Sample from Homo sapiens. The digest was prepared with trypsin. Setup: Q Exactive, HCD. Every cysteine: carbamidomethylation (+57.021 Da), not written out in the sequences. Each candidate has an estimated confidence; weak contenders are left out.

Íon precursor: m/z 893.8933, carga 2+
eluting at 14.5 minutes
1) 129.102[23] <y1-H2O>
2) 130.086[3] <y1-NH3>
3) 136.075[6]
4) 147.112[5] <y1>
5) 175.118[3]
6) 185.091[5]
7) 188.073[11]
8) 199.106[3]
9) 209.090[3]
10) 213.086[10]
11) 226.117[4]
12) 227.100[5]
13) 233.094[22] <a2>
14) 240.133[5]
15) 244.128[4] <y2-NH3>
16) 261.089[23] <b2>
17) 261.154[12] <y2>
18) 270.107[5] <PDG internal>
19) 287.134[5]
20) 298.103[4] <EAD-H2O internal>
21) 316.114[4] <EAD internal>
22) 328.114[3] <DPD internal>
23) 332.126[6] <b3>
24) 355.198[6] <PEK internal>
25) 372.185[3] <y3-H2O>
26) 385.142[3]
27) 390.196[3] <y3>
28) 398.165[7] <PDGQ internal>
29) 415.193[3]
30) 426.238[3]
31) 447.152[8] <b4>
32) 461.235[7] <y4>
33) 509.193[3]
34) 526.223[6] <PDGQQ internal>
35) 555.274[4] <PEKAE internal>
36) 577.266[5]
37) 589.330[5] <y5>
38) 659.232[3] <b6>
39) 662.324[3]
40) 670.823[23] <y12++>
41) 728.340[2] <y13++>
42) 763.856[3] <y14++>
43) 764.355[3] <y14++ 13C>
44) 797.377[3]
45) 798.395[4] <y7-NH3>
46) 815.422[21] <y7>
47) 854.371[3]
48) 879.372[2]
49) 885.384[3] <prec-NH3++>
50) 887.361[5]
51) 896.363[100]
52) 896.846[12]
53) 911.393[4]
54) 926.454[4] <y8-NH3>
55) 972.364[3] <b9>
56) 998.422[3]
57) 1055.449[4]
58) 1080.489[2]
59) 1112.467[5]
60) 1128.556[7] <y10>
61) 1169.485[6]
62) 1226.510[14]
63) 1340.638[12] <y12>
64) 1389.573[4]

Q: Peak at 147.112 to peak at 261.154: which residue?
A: The spacing comes out at 114.042. That corresponds to asparagine (N), residue mass 114.043.

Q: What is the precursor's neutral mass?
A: Computed: 1785.772 Da. Method: (m/z − 1.00728) × 2.

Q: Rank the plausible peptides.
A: MEADPDGQQPEKAENK
Estimated confidence: confident, 99%
Alternatives: none close

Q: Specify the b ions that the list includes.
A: b2, b3, b4, b6 and b9.

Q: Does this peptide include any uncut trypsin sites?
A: Yes; the enzyme missed 1, after K12.

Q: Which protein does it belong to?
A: SWI/SNF complex subunit SMARCC1 (SMARCC1, Q92922), residues 781 to 796.